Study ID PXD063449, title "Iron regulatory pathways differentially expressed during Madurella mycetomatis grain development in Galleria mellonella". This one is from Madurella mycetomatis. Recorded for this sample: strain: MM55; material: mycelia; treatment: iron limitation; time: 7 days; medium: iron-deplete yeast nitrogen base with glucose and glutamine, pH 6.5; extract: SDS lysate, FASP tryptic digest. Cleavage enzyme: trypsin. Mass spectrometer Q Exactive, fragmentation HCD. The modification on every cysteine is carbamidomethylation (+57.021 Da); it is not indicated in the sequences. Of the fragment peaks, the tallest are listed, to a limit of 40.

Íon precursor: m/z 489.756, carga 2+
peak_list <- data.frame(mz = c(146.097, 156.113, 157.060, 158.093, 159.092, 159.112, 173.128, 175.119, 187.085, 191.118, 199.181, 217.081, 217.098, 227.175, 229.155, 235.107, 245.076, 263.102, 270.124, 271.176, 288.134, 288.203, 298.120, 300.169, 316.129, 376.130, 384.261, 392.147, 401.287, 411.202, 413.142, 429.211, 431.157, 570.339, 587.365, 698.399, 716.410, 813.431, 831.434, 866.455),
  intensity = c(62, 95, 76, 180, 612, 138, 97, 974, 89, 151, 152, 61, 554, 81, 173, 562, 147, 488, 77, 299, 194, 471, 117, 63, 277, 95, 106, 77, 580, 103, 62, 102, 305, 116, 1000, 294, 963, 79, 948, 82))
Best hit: FDEWILR
Probability: 99%
Mods: none; Monoisotopic mass: 977.4971 Da; Share of listed intensity explained: 84%; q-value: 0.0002; Protein: Ferredoxin--NADP reductase (MMYC01_205425, A0A175W331); Protein positions: 140-146; Species: Madurella mycetomatis; Stretches of unproven order: none
Marked peaks:
y1-17: 158.093
W immonium: 159.092
y1: 175.119
internal-IL-28: 199.181
internal-DE-28: 217.081
internal-IL: 227.175
a2: 235.107
internal-DE: 245.076
b2: 263.102
y2-17: 271.176
internal-EW-28: 288.134
y2: 288.203
internal-EW-18: 298.120
internal-WI: 300.169
internal-EW: 316.129
y3-17: 384.261
b3: 392.147
y3: 401.287
internal-EWI-18: 411.202
internal-EWI: 429.211
internal-DEW: 431.157
y4-17: 570.339
y4: 587.365
y5-18: 698.399
y5: 716.410
y6-18: 813.431
y6: 831.434